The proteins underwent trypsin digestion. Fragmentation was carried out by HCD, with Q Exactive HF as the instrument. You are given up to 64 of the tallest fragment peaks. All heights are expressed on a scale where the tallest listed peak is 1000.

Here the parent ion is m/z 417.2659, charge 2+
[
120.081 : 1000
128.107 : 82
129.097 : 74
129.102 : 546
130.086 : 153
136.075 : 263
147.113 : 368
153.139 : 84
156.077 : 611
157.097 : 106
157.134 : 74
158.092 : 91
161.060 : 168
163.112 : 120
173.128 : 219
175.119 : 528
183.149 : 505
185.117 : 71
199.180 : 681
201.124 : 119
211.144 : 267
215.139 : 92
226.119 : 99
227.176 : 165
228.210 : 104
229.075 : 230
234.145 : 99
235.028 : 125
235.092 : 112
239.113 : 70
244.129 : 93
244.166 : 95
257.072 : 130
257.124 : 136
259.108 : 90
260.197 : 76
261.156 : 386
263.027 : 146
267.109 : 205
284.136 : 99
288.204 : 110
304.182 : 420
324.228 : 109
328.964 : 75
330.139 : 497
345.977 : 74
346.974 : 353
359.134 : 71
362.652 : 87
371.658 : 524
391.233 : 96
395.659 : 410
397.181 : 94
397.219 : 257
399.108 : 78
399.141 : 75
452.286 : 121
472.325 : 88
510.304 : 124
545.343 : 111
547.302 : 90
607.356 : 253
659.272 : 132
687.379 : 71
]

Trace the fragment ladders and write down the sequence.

For precursor m/z 417.2659 and charge 2+: neutral mass 832.517 Da.

From a start of water plus a proton (19.018), the y ions read from the C-terminal end:
y1 156.077: +137.059 = H
y2 284.136: +128.059 = Q
y3 397.219: +113.083 = L/I
y4 510.304: +113.085 = L/I
y5 607.356: +97.052 = P
What is left from the last y ion to MH+: 226.17 = a mass that would fit L/I + L/I

Reading the b ions from the N-terminus, with a proton (1.007) as the start:
b2 227.176: +226.169 = a mass that would fit L/I + L/I
b3 324.228: +97.052 = P

From these steps alone: [gap 226.169]PLLQH. Mass does not tell L from I, so L stands for either.

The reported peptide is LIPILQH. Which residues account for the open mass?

LI accounts for the 226.169 gap (calc. 226.168).
Peptide mass: 832.517 Da (calculated).

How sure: strong
Explained peaks:
* 156.077 = y1+ +H
* 284.136 = y2+ +Q
* 397.219 = y3+ +L
* 510.304 = y4+ +I
* 607.356 = y5+ +P
* 304.182 = y5++
* 227.176 = b2+ +LI
* 324.228 = b3+ +P
* 267.109 = y2-NH3+
* 199.180 = a2+
* 452.286 = int PILQ